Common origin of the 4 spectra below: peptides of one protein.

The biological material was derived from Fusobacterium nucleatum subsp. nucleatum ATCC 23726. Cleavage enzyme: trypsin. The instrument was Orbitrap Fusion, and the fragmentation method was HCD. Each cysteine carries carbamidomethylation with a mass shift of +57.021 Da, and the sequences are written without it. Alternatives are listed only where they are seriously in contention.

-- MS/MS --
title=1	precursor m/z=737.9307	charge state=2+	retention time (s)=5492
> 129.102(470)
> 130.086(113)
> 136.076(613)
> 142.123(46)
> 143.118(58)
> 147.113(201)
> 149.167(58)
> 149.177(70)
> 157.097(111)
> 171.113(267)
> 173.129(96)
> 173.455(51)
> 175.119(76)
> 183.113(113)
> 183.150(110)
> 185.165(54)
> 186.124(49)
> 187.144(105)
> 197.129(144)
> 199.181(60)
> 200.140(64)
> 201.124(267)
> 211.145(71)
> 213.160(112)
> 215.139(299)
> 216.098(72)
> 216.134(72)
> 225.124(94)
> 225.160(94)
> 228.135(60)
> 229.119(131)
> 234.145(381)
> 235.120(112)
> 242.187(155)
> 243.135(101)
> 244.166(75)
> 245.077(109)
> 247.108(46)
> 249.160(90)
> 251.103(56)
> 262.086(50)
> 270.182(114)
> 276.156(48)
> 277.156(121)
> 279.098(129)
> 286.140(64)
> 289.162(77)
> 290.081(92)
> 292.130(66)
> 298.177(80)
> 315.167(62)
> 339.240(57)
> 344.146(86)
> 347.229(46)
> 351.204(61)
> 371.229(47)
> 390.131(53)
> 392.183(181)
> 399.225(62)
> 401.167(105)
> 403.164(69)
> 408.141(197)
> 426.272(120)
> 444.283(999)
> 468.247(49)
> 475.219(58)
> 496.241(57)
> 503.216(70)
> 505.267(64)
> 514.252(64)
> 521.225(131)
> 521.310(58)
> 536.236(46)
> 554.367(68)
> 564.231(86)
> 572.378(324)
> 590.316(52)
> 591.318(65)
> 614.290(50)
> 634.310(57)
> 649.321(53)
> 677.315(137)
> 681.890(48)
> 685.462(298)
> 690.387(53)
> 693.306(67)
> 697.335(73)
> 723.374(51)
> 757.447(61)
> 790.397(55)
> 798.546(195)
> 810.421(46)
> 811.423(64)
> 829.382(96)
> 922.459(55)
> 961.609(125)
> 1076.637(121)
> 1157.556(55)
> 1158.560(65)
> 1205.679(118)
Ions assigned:
147.113 → y1+
234.145 → y2+
347.229 → y3+
444.283 → y4+
572.378 → y5+
685.462 → y6+
798.546 → y7+
961.609 → y8+
1076.637 → y9+
1205.679 → y10+
171.113 → b2+
270.182 → b3+
399.225 → b4+
514.252 → b5+
677.315 → b6+
790.397 → b7+
129.102 → y1-H2O+
130.086 → y1-NH3+
216.134 → y2-H2O+
426.272 → y4-H2O+
554.367 → y5-H2O+
496.241 → b5-H2O+
143.118 → a2+
242.187 → a3+
371.229 → a4+
649.321 → a6+
157.097 → internal-GV
173.129 → internal-IS-CO
183.113 → internal-IS-H2O
183.150 → internal-PI-CO
201.124 → internal-IS
211.145 → internal-PI
229.119 → internal-VE
245.077 → internal-ED
249.160 → internal-YI-CO
251.103 → internal-DY-CO
277.156 → internal-YI
279.098 → internal-DY
286.140 → internal-GVE
298.177 → internal-PIS
339.240 → internal-LKP
344.146 → internal-VED
390.131 → internal-EDY-H2O
392.183 → internal-DYI
401.167 → internal-GVED
408.141 → internal-EDY
505.267 → internal-DYIL
521.225 → internal-EDYI
136.076 → imm. Y
Top hit: IGVEDYILKPISK
Conf.: confident, 99%

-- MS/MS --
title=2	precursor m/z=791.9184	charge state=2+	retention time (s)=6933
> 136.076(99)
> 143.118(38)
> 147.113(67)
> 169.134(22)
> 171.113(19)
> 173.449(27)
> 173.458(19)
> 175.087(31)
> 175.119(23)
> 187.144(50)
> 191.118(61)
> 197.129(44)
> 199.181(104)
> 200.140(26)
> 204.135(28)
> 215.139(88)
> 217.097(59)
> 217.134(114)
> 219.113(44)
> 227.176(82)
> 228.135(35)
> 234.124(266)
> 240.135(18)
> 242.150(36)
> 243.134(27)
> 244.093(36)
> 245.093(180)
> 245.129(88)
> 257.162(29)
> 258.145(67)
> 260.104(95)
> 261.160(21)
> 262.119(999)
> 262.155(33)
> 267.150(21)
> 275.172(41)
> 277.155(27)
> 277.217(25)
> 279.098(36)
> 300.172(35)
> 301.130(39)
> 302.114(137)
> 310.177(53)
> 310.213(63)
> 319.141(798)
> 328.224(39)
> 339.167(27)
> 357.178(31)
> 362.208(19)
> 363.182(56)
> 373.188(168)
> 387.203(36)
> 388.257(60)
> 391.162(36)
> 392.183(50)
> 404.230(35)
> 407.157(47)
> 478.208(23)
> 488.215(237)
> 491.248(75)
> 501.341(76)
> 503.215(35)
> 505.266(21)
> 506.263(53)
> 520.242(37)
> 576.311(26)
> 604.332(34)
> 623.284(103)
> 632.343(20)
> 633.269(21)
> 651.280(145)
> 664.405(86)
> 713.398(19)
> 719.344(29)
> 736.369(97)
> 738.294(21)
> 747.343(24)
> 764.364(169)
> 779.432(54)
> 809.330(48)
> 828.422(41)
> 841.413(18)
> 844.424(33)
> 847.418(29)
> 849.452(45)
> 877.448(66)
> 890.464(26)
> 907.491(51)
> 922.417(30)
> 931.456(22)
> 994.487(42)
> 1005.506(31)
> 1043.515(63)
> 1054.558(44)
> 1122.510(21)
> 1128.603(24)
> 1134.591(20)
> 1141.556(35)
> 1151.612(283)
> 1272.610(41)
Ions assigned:
147.113 → y1+
275.172 → y2+
388.257 → y3+
501.341 → y4+
664.405 → y5+
779.432 → y6+
907.491 → y7+
1054.558 → y8+
1151.612 → y9+
576.311 → y9++
262.119 → b2+
319.141 → b3+
257.162 → y2-H2O+
258.145 → y2-NH3+
890.464 → y7-NH3+
1134.591 → y9-NH3+
245.093 → b2-NH3+
301.130 → b3-H2O+
302.114 → b3-NH3+
234.124 → a2+
143.118 → internal-GI-CO
171.113 → internal-GI
217.134 → internal-PF-CO
242.150 → internal-LQ
244.093 → internal-QD
245.129 → internal-PF
277.155 → internal-YL
279.098 → internal-DY
373.188 → internal-PFQ
391.162 → internal-FQD
392.183 → internal-DYL
407.157 → internal-QDY
488.215 → internal-PFQD
505.266 → internal-DYLL
520.242 → internal-QDYL
651.280 → internal-PFQDY
764.364 → internal-PFQDYL
136.076 → imm. Y
Top hit: NFGIPFQDYLLQK
Conf.: confident, 99%
Probably mixed in: ILTLFFNEIGTEGK, 2+, precursor 791.43. Ions: y2+ 204.135, b2+ 227.176, b3+ 328.224, y5+ 491.248, y6+ 604.332, y8+ 847.418, y9+ 994.487, y10+ 1141.556

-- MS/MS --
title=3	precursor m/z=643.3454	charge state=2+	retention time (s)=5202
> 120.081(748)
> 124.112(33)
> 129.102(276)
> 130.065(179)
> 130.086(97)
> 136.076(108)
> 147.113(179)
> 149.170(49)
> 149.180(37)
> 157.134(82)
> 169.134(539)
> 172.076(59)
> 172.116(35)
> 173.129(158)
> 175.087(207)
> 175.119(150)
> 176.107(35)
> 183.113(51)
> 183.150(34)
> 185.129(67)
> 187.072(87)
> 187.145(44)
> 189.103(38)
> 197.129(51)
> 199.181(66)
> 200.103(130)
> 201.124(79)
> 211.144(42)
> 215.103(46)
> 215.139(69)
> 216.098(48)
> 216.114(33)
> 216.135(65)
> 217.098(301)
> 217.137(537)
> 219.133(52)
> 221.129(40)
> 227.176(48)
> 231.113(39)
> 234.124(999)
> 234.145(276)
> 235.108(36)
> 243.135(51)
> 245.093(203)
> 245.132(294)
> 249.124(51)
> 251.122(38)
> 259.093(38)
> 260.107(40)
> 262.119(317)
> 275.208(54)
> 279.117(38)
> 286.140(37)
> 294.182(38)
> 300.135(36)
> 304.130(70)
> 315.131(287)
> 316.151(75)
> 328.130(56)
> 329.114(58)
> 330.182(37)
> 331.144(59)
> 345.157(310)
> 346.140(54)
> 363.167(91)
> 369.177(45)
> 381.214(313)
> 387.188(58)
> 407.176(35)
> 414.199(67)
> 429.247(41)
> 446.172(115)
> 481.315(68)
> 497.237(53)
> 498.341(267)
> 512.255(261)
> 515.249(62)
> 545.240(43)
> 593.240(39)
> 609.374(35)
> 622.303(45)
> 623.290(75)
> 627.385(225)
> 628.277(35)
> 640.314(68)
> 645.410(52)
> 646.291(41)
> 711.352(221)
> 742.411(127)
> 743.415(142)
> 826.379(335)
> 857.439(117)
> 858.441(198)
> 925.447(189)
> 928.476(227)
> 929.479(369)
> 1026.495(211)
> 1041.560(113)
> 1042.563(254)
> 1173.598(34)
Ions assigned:
175.119 → y1+
498.341 → y4+
627.385 → y5+
742.411 → y6+
857.439 → y7+
928.476 → y8+
1041.560 → y9+
245.132 → b2+
481.315 → y4-NH3+
609.374 → y5-H2O+
217.137 → a2+
Top hit: LMIADDEPLIR
Conf.: confident, 99%

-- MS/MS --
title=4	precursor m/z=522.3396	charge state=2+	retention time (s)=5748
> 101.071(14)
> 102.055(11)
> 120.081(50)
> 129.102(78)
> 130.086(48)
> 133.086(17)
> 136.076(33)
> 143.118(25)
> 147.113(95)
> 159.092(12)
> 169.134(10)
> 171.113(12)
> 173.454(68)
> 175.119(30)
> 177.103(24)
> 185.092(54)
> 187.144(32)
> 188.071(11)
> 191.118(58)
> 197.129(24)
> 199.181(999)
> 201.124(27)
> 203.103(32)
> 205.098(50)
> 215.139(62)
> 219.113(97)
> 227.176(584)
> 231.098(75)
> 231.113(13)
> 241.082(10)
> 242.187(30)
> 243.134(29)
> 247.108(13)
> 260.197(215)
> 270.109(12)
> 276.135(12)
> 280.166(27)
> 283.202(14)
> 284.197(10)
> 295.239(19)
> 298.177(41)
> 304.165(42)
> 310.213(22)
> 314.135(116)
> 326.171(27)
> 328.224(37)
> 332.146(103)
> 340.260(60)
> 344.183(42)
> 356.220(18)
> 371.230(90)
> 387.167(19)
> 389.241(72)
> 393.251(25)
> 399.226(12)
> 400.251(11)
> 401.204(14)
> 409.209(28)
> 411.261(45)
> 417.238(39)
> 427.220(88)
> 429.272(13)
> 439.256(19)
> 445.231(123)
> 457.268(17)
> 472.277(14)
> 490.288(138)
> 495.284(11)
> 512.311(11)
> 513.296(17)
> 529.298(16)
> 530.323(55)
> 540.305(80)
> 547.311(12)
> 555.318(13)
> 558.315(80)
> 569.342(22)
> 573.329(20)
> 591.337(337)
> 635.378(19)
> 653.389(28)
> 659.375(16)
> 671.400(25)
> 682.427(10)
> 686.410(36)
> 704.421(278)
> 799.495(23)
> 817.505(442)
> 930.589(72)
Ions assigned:
147.113 → y1+
260.197 → y2+
389.241 → y3+
490.288 → y4+
591.337 → y5+
704.421 → y6+
817.505 → y7+
930.589 → y8+
227.176 → b2+
340.260 → b3+
129.102 → y1-H2O+
130.086 → y1-NH3+
242.187 → y2-H2O+
371.230 → y3-H2O+
472.277 → y4-H2O+
573.329 → y5-H2O+
686.410 → y6-H2O+
799.495 → y7-H2O+
400.251 → y7-H2O++
199.181 → a2+
185.092 → internal-TT-H2O
187.144 → internal-LT-CO
197.129 → internal-LT-H2O
203.103 → internal-TT
215.139 → internal-LT
231.098 → internal-TE
243.134 → internal-EL
310.213 → internal-LLT-H2O
314.135 → internal-TTE-H2O
326.171 → internal-TEL-H2O
328.224 → internal-LLT
332.146 → internal-TTE
344.183 → internal-TEL
429.272 → internal-LLTT
445.231 → internal-LTTE
102.055 → imm. E
Top hit: LLLLTTELK
Conf.: confident, 99%

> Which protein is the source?
Response regulator receiver domain protein (HMPREF0397_0773, D5RC38).

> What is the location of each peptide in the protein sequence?
LMIADDEPLIR (4-14), IGVEDYILKPISK (97-109), NFGIPFQDYLLQK (193-205), LLLLTTELK (212-220).

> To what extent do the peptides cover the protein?
46 of 261 residues, which is 18%.